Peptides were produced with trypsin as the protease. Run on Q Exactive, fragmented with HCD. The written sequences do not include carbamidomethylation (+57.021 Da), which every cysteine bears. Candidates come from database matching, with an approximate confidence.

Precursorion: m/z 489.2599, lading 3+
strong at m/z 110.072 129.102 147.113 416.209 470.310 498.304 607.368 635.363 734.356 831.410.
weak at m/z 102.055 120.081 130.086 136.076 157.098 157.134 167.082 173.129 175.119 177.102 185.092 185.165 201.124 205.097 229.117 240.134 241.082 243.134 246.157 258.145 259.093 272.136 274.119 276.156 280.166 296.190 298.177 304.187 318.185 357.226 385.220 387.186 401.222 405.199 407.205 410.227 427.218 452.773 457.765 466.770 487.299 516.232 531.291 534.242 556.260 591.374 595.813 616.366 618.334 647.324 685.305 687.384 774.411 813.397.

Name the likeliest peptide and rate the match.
{"RDLLHPSLEEEK": 0.99}

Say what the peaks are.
{"y(1)": 147.113, "y(2)": 276.156, "y(3)": 405.199, "y(4)": 534.242, "y(5)": 647.324, "y(6)": 734.356, "y(7)": 831.410, "y(7)(2+)": 416.209, "b(2)": 272.136, "b(3)": 385.220, "b(4)": 498.304, "b(5)": 635.363, "b(5)(2+)": 318.185, "b(7)(2+)": 410.227, "b(8)(2+)": 466.770, "b(9)(2+)": 531.291, "b(10)(2+)": 595.813, "y(1)-H2O": 129.102, "y(1)-NH3": 130.086, "y(2)-H2O": 258.145, "y(3)-H2O": 387.186, "y(4)-H2O": 516.232, "y(7)-H2O": 813.397, "y(7)-H2O(2+)": 407.205, "b(5)-NH3": 618.334, "b(7)-H2O(2+)": 401.222, "b(8)-H2O(2+)": 457.765, "a(3)": 357.226, "a(4)": 470.310, "a(5)": 607.368, "int. PS-CO": 157.098, "int. PS-H2O": 167.082, "int. SL-CO": 173.129, "int. PS": 185.092, "int. SL": 201.124, "int. DL": 229.117, "int. EE-H2O": 241.082, "int. LE": 243.134, "int. EE": 259.093, "int. PSL-H2O": 280.166, "int. PSL": 298.177, "int. PSLE": 427.218, "int. PSLEE": 556.260, "int. PSLEEE": 685.305, "imm E": 102.055, "imm H": 110.072}